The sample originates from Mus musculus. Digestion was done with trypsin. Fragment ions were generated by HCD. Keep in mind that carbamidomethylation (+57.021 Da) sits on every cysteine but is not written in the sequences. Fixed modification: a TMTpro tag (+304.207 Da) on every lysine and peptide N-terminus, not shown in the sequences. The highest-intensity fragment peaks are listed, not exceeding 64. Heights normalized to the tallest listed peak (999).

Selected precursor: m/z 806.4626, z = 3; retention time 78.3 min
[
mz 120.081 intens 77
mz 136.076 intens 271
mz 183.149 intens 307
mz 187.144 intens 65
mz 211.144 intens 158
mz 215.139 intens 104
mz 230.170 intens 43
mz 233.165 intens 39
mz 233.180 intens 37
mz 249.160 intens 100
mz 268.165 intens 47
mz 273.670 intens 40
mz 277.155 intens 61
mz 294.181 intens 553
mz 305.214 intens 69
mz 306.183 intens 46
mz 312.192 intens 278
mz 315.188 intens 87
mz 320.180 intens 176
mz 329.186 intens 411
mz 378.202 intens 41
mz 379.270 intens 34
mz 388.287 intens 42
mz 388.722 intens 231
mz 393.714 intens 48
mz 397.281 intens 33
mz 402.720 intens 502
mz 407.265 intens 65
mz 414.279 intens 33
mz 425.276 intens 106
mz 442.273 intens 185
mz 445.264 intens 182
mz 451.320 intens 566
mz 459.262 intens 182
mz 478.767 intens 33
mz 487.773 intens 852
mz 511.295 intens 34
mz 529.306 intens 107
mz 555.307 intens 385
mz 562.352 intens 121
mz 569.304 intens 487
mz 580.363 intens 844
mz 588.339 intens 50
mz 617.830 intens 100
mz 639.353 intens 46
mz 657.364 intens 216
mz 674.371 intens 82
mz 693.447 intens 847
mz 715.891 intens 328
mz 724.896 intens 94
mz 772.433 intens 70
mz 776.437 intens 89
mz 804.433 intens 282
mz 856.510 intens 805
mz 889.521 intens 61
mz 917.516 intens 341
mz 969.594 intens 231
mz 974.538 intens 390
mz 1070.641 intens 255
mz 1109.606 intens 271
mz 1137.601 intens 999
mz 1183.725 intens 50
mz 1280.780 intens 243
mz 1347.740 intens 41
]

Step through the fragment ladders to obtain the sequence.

Precursor m/z 806.4626, charge 3+, neutral mass 2416.366 Da.

Here is the y series, read from the C-terminus and starting from water plus a proton (19.018):
y1 451.320: +432.302 = K(+304.21)
y2 580.363: +129.043 = E
y3 693.447: +113.084 = L/I
y4 856.510: +163.063 = Y
y5 969.594: +113.084 = L/I
y6 1070.641: +101.047 = T
y7 1183.725: +113.084 = L/I
y8 1280.780: +97.055 = P
From the last y ion up to MH+: 1136.59 = a gap (residues unknown)

b ladder from the N-terminus, baseline proton = 1.007:
b1 442.273: +441.266 = H with the terminal +304.21
b2 529.306: +87.033 = S
b3 657.364: +128.058 = Q
b4 804.433: +147.069 = F
b5 917.516: +113.083 = L/I
b6 974.538: +57.022 = G
b7 1137.601: +163.063 = Y
b9 1347.740: +210.139 = perhaps L/I + P (order unknown)

The spectrum is assigned to HSQFIGYPITLYLEK, calculated mass 2416.365 Da. The ladders do not distinguish L from I.

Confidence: near certain
Fragment assignments:
- 451.320: y1
- 580.363: y2
- 693.447: y3
- 856.510: y4
- 969.594: y5
- 1070.641: y6
- 1183.725: y7
- 1280.780: y8
- 442.273: b1
- 529.306: b2
- 657.364: b3
- 329.186: b3^2+
- 804.433: b4
- 402.720: b4^2+
- 917.516: b5
- 459.262: b5^2+
- 974.538: b6
- 487.773: b6^2+
- 1137.601: b7
- 569.304: b7^2+
- 617.830: b8^2+
- 1347.740: b9
- 674.371: b9^2+
- 724.896: b10^2+
- 562.352: y2-18
- 511.295: b2-18
- 639.353: b3-18
- 320.180: b3-18^2+
- 393.714: b4-18^2+
- 478.767: b6-18^2+
- 715.891: b10-18^2+
- 772.433: b11-18^2+
- 414.279: a1
- 776.437: a4
- 889.521: a5
- 1109.606: a7
- 183.149: internal PI-28
- 187.144: internal IT-28
- 211.144: internal PI
- 215.139: internal IT
- 249.160: internal LY-28
- 277.155: internal LY
- 294.181: internal PIT-18
- 312.192: internal PIT
- 378.202: internal TLY
- 425.276: internal PITL
- 588.339: internal PITLY
- 120.081: Imm-F
- 136.076: Imm-Y
- 305.214: intact tag